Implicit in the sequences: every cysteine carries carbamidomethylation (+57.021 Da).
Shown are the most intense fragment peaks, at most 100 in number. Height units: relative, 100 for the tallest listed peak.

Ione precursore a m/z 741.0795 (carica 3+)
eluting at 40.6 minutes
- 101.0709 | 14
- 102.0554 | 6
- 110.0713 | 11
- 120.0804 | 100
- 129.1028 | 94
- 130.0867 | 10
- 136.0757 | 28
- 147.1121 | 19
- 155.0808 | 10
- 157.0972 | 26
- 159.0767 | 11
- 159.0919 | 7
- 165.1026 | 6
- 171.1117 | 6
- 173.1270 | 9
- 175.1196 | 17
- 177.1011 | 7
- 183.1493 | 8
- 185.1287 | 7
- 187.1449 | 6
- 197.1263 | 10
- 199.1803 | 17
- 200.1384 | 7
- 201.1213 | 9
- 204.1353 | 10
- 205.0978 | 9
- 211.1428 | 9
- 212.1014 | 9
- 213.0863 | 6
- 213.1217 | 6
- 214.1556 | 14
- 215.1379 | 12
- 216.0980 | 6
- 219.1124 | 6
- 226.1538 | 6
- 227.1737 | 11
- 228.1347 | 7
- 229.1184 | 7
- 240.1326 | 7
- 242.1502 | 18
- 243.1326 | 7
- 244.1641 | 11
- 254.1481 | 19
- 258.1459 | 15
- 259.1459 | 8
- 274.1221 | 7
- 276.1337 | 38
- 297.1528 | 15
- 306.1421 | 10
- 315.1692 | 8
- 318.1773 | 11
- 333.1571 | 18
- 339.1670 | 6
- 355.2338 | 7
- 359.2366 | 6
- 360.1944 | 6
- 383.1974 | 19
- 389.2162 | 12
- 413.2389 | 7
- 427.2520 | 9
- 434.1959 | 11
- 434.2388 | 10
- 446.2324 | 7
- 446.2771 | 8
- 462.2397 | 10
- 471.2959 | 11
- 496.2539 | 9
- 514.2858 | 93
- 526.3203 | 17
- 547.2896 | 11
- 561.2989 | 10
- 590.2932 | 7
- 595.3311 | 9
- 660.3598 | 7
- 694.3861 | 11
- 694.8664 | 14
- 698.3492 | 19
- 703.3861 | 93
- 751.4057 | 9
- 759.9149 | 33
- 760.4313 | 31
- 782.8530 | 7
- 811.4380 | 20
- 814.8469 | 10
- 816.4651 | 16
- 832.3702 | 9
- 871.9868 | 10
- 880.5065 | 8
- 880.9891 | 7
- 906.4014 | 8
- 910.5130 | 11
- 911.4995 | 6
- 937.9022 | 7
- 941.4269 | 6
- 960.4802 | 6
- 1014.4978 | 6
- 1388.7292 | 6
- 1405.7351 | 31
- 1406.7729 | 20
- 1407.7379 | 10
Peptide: GVTGFQILPNGNIVLHDKNGK
Conf.: 99%
Share of listed intensity explained: 60% | Cleavages seen: 15 of 20 | Precursor neutral mass: 2220.217 Da | Order not shown by the fragments: G1-V2, P9-I13
Peaks accounted for: 101.0709 -> immonium Q, 110.0713 -> immonium H, 120.0804 -> immonium F, 129.1028 -> a2, 130.0867 -> y1-NH3, 147.1121 -> y1, 157.0972 -> b2, 159.0767 -> internal TG, 177.1011 -> internal GF-CO, 183.1493 -> internal LP-CO, 199.1803 -> internal IL-CO, 200.1384 -> internal NI-CO, 204.1353 -> y2, 205.0978 -> internal GF, 211.1428 -> internal LP, 212.1014 -> internal PN, 214.1556 -> internal QI-CO, 227.1737 -> internal IL, 228.1347 -> internal NI, 240.1326 -> b3-H2O, 242.1502 -> internal QI, 258.1459 -> b3, 276.1337 -> internal FQ, 297.1528 -> b4-H2O, 315.1692 -> b4, 318.1773 -> y3, 333.1571 -> internal GFQ, 355.2338 -> internal QIL, 389.2162 -> internal FQI, 434.2388 -> a5, 446.2771 -> y4, 462.2397 -> b5, 496.2539 -> internal PNGNI, 561.2989 -> y5, 590.2932 -> b6, 694.3861 -> y13-H2O++, 694.8664 -> y13-NH3++, 698.3492 -> y6, 703.3861 -> b7, 751.4057 -> y14-NH3++, 759.9149 -> y14++, 811.4380 -> y7, 816.4651 -> b8, 871.9868 -> y16-NH3++, 880.5065 -> y16++, 910.5130 -> y8, 1388.7292 -> y13-NH3, 1405.7351 -> y13

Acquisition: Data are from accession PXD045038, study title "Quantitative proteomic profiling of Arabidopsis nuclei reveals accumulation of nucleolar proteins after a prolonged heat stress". Origin (species): Arabidopsis thaliana. Experimental condition: strain: Col-0; material: seedling nuclei; time: 15-day-old seedlings; medium: MS medium with 1% sucrose; extract: nuclear protein extract. Cleaved with trypsin. The experiment used Q Exactive Plus as its mass spectrometer.